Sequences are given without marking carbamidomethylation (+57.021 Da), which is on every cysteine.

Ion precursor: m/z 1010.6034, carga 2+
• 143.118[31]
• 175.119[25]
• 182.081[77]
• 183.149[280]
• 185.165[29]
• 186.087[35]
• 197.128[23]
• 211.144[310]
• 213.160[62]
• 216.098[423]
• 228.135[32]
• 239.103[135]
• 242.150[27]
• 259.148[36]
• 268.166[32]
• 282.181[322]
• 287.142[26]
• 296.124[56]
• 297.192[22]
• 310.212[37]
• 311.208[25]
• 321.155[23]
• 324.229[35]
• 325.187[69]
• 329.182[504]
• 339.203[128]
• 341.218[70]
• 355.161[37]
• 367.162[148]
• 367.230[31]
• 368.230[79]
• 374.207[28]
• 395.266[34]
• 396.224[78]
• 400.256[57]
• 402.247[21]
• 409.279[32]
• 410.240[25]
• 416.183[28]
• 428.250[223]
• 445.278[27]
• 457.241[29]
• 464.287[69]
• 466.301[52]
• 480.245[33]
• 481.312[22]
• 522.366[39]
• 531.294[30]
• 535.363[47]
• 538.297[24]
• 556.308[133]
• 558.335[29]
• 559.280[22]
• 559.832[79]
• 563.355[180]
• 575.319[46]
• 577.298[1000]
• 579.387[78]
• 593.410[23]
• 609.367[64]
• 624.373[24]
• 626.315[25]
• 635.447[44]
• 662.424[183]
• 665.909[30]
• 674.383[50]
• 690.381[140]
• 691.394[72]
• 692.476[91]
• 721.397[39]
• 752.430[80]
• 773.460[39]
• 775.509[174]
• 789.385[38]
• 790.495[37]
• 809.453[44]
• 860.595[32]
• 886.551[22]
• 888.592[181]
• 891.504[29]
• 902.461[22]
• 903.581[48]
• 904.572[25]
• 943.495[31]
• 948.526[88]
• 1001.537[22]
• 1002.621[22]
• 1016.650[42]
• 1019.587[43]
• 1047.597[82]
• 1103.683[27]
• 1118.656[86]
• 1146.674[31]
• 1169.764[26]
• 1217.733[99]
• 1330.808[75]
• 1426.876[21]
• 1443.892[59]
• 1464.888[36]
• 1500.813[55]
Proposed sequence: SQLVQPVGPLVVLLPLAGGY
ID confidence: 99%
Modifications: none; Precursor mass error: +7.6 ppm; Share of listed intensity explained: 68%; From protein: Proprotein convertase subtilisin/kexin type 9 (PCSK9, Q8NBP7); Protein's organism: Homo sapiens; Order taken from the database: S1-Q2, P6-V7, P9-L10
Identified fragments: y1+ at 182.081, PL-CO internal at 183.149, LV-CO internal at 185.165, AGG internal at 186.087, PV internal at 197.128, PL internal at 211.144, LV internal at 213.160, b2+ at 216.098, VQ internal at 228.135, y2+ at 239.103, QL internal at 242.150, GPL internal at 268.166, PLA internal at 282.181, y3+ at 296.124, PLV internal at 310.212, LLP internal at 324.229, VQP internal at 325.187, b3+ at 329.182, PLAG internal at 339.203, QLV internal at 341.218, y4+ at 367.162, LPLA internal at 395.266, PLAGG internal at 396.224, a4+ at 400.256, PLVV internal at 409.279, b4-H2O+ at 410.240, b4+ at 428.250, PVGPL internal at 464.287, y5+ at 480.245, PLVVL internal at 522.366, b5-H2O+ at 538.297, b5+ at 556.308, PVGPLV internal at 563.355, y6+ at 577.298, PLVVLL internal at 635.447, y7+ at 690.381, b7+ at 752.430, b8+ at 809.453, b10+ at 1019.587, b11+ at 1118.656, b12+ at 1217.733, b13+ at 1330.808, b14-NH3+ at 1426.876, b14+ at 1443.892, y15+ at 1464.888

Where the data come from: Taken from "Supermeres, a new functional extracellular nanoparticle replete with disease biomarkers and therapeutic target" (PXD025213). The sample material stems from Homo sapiens. Proteolytic enzyme: trypsin. Tandem mass spectra were obtained on Q Exactive Plus by means of HCD fragmentation.